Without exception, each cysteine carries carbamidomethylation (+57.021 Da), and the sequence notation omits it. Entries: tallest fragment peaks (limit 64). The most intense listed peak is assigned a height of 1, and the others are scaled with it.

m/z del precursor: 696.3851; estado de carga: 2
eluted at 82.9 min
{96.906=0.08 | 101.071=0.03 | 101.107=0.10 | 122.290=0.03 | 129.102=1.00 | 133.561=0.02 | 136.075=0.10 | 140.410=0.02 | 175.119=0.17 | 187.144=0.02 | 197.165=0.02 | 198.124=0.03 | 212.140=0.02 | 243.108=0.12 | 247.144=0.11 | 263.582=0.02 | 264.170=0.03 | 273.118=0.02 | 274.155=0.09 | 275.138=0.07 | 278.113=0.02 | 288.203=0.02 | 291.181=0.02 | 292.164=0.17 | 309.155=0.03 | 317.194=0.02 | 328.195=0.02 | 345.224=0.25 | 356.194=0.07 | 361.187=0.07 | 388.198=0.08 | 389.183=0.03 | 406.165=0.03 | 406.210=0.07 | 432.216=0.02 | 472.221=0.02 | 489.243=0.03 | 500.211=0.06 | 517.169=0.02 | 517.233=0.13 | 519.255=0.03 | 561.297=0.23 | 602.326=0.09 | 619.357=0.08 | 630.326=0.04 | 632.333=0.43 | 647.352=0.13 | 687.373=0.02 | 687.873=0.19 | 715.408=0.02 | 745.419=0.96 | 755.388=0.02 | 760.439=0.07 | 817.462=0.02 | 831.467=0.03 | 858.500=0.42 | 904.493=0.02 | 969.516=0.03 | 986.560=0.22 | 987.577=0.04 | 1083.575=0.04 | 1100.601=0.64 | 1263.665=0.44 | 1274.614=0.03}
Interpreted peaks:
175.119 y1+ +R
288.203 y2+ +I
345.224 y3+ +G
561.297 y5+ +SE
632.333 y6+ +A
745.419 y7+ +L
858.500 y8+ +I
986.560 y9+ +Q
1100.601 y10+ +N
1263.665 y11+ +Y
292.164 b2+ +KY
406.210 b3+ +N
647.352 b5+ +QI
760.439 b6+ +L
831.467 b7+ +A
328.195 y3-NH3+
1083.575 y10-NH3+
274.155 b2-H2O+
275.138 b2-NH3+
388.198 b3-H2O+
389.183 b3-NH3+
517.233 b4-NH3+
630.326 b5-NH3+
101.107 a1+
264.170 a2+
619.357 a5+
687.373 p-H2O++
687.873 p-NH3++
243.108 int. NQ
278.113 int. YN
356.194 int. NQI
519.255 int. YNQI
101.071 Q immonium
136.075 Y immonium
Call: KYNQILASEGIR
Est. probability: 99%
Mods: none
Mass error: -0.9 ppm
Explained intensity: 74%
Bond coverage: 10 of 11
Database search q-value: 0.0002

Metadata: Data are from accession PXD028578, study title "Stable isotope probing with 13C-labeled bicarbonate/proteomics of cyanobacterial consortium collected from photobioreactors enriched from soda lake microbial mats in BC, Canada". Sample species: Phormidium sp. OSCR. The sample: material: cell pellet; treatment: 13C-bicarbonate (2% 13C); setting: stirred photobioreactor, 16:8 h light:dark. Proteins were subjected to digestion with trypsin. Instrument used: Q Exactive. Fragmentation used: HCD.